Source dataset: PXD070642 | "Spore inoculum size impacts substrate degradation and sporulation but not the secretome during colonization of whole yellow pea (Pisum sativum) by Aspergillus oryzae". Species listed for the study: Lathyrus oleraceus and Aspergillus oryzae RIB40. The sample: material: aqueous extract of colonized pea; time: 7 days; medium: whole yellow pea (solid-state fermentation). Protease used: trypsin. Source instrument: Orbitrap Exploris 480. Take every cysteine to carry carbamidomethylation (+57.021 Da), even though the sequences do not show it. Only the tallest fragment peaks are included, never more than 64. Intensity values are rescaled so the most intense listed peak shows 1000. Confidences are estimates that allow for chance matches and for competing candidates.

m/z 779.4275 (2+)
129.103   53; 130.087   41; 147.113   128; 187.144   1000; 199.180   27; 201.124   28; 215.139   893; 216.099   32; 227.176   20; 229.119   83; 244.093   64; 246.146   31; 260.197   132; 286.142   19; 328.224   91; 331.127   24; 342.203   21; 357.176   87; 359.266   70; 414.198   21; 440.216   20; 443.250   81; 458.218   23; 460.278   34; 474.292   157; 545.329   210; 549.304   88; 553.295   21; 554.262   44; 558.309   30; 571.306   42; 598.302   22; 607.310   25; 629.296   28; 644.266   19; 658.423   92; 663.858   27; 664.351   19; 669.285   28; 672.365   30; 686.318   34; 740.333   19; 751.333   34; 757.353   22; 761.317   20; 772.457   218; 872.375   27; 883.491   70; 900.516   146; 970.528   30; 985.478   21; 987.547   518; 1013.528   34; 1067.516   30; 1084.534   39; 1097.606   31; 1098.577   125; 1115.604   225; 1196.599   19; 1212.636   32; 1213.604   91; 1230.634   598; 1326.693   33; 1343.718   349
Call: TLLDQSQNLADVLK, probability 99%
Mass error: -0.3 ppm; Explained intensity: 90%; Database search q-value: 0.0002; Protein match: Mannosyl-oligosaccharide alpha-1,2-mannosidase 1B (mns1B, Q2ULB2); Position in protein: 154-167; Neutral mass: 1556.840 Da; Residues whose order the peaks leave open: T1-L2, N8-L9
Fragment ions: 129.103 (y(1)-H2O+); 130.087 (y(1)-NH3+); 147.113 (y(1)+); 187.144 (a(2)+); 199.180 (int LL-CO); 201.124 (int LD-CO); 215.139 (b(2)+); 216.099 (int QS); 227.176 (int LL); 229.119 (int LD); 244.093 (int DQ); 260.197 (y(2)+); 286.142 (int ADV); 328.224 (b(3)+); 331.127 (int DQS); 342.203 (int LLD); 357.176 (int LDQ); 359.266 (y(3)+); 414.198 (int NLAD); 443.250 (b(4)+); 474.292 (y(4)+); 545.329 (y(5)+); 549.304 (y(10)-H2O++); 553.295 (b(5)-H2O+); 558.309 (y(10)++); 571.306 (b(5)+); 607.310 (y(11)-NH3++); 672.365 (y(12)++); 772.457 (y(7)+); 883.491 (y(8)-NH3+); 900.516 (y(8)+); 970.528 (y(9)-NH3+); 987.547 (y(9)+); 1013.528 (b(9)+); 1097.606 (y(10)-H2O+); 1098.577 (y(10)-NH3+); 1115.604 (y(10)+); 1213.604 (y(11)-NH3+); 1230.634 (y(11)+); 1326.693 (y(12)-NH3+); 1343.718 (y(12)+)